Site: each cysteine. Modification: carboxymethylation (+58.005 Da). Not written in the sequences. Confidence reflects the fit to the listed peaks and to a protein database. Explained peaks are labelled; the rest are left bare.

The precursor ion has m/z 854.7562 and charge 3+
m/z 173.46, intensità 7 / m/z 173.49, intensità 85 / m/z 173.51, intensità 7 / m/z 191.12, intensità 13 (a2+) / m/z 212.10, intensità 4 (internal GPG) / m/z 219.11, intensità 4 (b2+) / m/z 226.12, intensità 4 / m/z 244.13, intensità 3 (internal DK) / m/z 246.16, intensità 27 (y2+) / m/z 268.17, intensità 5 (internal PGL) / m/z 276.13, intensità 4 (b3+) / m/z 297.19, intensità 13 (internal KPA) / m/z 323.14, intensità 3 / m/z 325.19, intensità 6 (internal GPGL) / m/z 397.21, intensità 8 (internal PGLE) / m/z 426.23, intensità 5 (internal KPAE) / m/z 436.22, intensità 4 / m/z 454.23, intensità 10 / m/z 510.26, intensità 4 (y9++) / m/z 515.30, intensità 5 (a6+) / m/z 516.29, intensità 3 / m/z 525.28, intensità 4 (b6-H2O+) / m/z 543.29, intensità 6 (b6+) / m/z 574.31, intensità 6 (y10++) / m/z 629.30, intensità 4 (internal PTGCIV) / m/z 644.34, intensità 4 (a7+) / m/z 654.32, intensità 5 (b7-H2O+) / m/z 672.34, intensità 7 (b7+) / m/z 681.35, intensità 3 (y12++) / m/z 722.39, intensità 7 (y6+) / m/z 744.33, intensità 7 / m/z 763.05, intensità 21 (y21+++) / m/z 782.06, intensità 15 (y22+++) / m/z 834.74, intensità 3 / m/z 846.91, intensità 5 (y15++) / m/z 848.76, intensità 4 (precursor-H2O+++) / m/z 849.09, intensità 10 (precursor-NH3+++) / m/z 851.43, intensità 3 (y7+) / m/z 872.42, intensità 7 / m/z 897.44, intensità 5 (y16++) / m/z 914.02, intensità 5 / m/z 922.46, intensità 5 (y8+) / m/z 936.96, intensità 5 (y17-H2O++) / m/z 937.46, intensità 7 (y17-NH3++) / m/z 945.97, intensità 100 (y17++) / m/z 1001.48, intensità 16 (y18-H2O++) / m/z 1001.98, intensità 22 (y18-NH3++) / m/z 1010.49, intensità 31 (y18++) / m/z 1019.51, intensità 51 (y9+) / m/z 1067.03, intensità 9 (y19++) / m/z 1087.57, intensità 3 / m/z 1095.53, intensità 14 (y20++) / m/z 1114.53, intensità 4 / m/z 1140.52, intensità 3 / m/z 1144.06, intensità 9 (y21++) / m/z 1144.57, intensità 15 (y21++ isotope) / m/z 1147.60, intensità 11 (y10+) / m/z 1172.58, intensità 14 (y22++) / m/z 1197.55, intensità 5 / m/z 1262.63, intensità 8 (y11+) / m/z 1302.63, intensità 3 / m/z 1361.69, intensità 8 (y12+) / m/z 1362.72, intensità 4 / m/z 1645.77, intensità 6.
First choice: AFGPGLEPTGCIVDKPAEFTIDAR (99%)
Mods: only the fixed ones; Chemical formula: C114H176N28O37S; Calculated mass: 2561.2472 Da; Precursor error: -0.2 ppm; Cleavages seen: 16 of 23; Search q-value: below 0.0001

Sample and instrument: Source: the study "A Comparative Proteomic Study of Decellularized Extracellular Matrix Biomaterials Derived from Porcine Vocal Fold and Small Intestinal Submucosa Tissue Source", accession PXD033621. Sample species: Sus scrofa. Experimental condition: material: vocal fold; treatment: native (not decellularized). For digestion, trypsin was used. Instrument: Orbitrap Fusion.